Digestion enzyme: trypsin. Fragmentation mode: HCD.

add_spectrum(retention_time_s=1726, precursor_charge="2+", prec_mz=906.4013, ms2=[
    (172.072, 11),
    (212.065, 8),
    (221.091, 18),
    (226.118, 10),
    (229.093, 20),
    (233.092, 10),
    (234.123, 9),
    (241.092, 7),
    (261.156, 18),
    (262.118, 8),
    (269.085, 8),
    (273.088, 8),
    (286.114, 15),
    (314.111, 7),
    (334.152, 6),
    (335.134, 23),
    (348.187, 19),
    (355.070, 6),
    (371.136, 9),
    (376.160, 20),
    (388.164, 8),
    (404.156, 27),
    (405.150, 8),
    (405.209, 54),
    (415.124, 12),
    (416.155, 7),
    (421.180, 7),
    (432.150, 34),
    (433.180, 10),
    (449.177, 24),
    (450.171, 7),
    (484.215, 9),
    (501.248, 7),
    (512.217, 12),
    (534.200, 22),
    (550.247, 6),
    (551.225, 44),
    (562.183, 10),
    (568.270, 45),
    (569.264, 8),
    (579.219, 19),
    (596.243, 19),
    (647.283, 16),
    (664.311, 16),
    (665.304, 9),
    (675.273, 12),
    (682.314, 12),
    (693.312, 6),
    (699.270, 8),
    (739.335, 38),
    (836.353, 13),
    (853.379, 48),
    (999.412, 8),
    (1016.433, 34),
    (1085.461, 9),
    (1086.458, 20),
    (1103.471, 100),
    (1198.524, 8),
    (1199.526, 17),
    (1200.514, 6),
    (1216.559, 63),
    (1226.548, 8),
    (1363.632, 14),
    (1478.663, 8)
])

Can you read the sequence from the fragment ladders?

For precursor m/z 906.4013 and charge 2+: neutral mass 1810.788 Da.

y series, C-terminal residue first, counted from water plus a proton (19.018):
y2 261.156: +242.138 = a gap that could be E + L/I, or K + N
y3 348.187: +87.031 = S
y4 405.209: +57.022 = G
y5 568.270: +163.061 = Y
y6 682.314: +114.044 = N
y7 739.335: +57.021 = G
y8 853.379: +114.044 = N
y9 1016.433: +163.054 = Y
y10 1103.471: +87.038 = S
y11 1216.559: +113.088 = L/I
y12 1363.632: +147.073 = F
Taking the last y ion from MH+ leaves 448.16 = an unassigned stretch

From a start of one proton (1.007), the b ions read from the N-terminal end:
b2 221.091: +220.084 = a gap that could be G + Y
b3 335.134: +114.043 = N
b4 449.177: +114.043 = N
b5 596.243: +147.066 = F

Together the steps give <220.084>NNFLSYNGNYGS<242.138>, with each open stretch written as its mass. Each L may be isoleucine.

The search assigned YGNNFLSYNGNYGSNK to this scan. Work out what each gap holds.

220.084: YG, 220.085 by calculation
242.138: NK, 242.138 by calculation
The whole peptide comes to 1810.791 Da, against 1810.788 measured.

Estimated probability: 0.99
Ion assignments: y2 at 261.156 | y3 at 348.187 | y4 at 405.209 | y5 at 568.270 | y6 at 682.314 | y7 at 739.335 | y8 at 853.379 | y9 at 1016.433 | y10 at 1103.471 | y11 at 1216.559 | y12 at 1363.632 | b2 at 221.091 | b3 at 335.134 | b4 at 449.177 | b5 at 596.243 | y6-H2O at 664.311 | y8-NH3 at 836.353 | y9-NH3 at 999.412 | y10-H2O at 1085.461 | y10-NH3 at 1086.458 | y11-NH3 at 1199.526 | b4-NH3 at 432.150 | b5-NH3 at 579.219 | a4 at 421.180 | internal GN at 172.072 | internal NN at 229.093 | internal NF-CO at 234.123 | internal NF at 262.118 | internal GNN at 286.114 | internal NNF at 376.160 | internal GNNF at 433.180